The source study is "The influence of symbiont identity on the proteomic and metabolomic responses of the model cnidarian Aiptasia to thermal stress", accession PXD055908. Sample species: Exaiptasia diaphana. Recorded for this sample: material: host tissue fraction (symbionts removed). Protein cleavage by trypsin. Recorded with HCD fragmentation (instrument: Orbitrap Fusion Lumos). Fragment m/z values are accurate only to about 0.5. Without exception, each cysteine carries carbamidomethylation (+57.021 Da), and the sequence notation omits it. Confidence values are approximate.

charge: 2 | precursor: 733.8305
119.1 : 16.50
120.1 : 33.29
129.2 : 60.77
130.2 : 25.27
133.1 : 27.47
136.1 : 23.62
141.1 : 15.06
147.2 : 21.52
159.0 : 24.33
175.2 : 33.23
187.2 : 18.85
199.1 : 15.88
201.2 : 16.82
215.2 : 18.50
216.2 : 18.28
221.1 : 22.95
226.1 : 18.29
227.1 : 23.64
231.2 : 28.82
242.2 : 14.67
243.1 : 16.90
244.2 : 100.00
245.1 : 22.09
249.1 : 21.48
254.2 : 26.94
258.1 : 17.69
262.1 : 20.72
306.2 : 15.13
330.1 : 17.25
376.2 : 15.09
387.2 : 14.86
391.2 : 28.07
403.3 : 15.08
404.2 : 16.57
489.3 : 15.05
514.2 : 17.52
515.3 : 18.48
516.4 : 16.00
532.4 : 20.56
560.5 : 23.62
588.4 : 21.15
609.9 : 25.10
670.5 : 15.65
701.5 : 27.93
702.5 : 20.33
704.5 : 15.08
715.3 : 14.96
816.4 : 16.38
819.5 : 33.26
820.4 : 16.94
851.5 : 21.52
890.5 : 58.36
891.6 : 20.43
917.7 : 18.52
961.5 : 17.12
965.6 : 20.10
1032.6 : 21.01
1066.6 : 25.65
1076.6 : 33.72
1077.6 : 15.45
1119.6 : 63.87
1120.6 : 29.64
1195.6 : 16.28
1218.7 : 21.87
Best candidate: DQFWASAEQQEK
P(correct): 0.99
Molecular formula: C64H91N17O23 | Explained intensity: 36% | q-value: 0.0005 | Precursor neutral mass: 1465.646 Da
Annotation: {"imm F": 120.1, "y1-18": 129.2, "y1": 147.2, "imm W": 159.0, "b2-18": 226.1, "b2-17": 227.1, "b2": 244.2, "b3": 391.2, "y3": 404.2, "y4-17": 515.3, "y4": 532.4, "y7": 819.5, "y7+i": 820.4, "y8": 890.5, "y8+i": 891.6, "y9": 1076.6, "y9+i": 1077.6}